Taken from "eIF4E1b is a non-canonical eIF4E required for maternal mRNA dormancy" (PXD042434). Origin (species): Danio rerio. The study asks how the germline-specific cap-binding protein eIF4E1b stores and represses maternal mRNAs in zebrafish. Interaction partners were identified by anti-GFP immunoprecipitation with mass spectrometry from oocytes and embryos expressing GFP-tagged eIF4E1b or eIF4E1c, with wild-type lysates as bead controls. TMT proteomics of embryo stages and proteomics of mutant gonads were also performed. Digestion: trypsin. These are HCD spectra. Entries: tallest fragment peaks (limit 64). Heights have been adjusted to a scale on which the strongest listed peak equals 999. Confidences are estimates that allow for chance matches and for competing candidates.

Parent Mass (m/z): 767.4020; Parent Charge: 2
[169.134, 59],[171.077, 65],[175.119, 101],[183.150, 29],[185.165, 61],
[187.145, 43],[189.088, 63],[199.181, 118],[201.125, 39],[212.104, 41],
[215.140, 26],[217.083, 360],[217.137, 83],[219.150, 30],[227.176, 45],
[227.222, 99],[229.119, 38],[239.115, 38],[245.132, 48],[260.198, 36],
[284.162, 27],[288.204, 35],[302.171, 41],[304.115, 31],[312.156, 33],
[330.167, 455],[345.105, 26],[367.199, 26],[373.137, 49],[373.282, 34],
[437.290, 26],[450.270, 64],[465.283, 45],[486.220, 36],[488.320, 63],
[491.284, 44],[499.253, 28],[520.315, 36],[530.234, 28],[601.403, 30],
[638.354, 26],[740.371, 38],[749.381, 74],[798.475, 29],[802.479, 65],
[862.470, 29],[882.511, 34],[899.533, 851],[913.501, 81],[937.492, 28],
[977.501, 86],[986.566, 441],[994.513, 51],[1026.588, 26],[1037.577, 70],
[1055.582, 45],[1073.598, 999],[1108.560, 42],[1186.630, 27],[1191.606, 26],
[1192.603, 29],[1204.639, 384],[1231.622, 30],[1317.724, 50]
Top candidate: TDLMSSPSNLSIIR, secure
Modified residues: none
Chemical formula: C64H112N18O23S
Calculated monoisotopic mass: 1532.7868 Da
Precursor mass error: +1.7 ppm
Intensity explained: 72%
Bonds covered: 10 of 13
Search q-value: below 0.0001
Source protein: Leucine-rich repeat-containing protein 47 (lrrc47, A8WFY2)
Order taken from the database: T1-D2, S8-N9, S11-I12
Ions assigned: y10 1073.60 | y8 899.53 | b3 330.17 | y9 986.57 | y11 1204.64 | b2 217.08 | y1 175.12 | int(LM-CO) 217.14 | y7 802.48 | y8++ 450.27 | a2 189.09 | y4 488.32 | y12 1317.72 | int(LM) 245.13 | y10-H2O 1055.58 | a3 302.17 | int(LS) 201.13 | int(DL) 229.12 | y2 288.20 | y8-NH3 882.51 | b3-H2O 312.16 | y5 601.40 | b5-H2O 530.23 | int(PSNLS) 499.25 | y11-H2O 1186.63
Another precursor seems to contribute: IITHPNFNGNTLDNDIM[+15.9949]LIK [z=3] - b2 227.18 | y2 260.20 | y3 373.28 | b4 465.28 | y4 520.32 | y7 862.47 | b8 937.49 | y8 977.50 | b9 994.51 | b10 1108.56